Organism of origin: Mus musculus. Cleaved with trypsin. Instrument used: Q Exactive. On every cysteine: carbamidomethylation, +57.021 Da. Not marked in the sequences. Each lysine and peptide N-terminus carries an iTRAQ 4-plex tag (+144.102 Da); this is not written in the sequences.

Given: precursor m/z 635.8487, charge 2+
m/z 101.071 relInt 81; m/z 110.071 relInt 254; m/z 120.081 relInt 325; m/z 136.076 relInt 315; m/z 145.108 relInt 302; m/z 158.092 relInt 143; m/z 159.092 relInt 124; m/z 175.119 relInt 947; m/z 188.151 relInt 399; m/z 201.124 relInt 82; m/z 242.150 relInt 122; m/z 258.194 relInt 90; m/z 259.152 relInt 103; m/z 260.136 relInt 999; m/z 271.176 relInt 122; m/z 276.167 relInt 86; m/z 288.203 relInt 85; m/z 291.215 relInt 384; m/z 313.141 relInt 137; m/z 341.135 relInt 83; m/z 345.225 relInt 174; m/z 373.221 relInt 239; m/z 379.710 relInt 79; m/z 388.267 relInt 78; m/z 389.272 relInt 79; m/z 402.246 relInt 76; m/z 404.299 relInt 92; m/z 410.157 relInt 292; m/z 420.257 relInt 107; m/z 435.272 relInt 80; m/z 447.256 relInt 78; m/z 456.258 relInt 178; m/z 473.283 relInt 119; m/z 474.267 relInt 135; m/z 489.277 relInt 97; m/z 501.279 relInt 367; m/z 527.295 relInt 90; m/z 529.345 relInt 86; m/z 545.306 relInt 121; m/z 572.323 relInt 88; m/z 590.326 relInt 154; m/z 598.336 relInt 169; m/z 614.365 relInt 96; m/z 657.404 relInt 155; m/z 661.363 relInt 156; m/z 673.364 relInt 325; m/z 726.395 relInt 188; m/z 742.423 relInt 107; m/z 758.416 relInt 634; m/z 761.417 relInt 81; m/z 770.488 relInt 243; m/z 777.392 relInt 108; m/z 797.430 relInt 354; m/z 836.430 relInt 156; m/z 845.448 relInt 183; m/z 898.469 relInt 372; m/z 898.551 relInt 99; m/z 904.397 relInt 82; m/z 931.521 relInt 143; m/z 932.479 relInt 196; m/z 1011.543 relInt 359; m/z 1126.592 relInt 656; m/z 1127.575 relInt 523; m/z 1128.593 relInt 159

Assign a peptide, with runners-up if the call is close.
DLTAQYFIR
Confidence: very high
Could also be: -

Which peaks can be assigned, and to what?
175.119 = y1+; 288.203 = y2+; 435.272 = y3+; 598.336 = y4+; 726.395 = y5+; 797.430 = y6+; 260.136 = b1+; 373.221 = b2+; 474.267 = b3+; 545.306 = b4+; 673.364 = b5+; 836.430 = b6+; 158.092 = y1-NH3+; 271.176 = y2-NH3+; 456.258 = b3-H2O+; 527.295 = b4-H2O+; 345.225 = a2+; 101.071 = immonium Q; 120.081 = immonium F; 136.076 = immonium Y; 145.108 = intact tag

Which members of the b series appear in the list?
b1, b2, b3, b4, b5 and b6.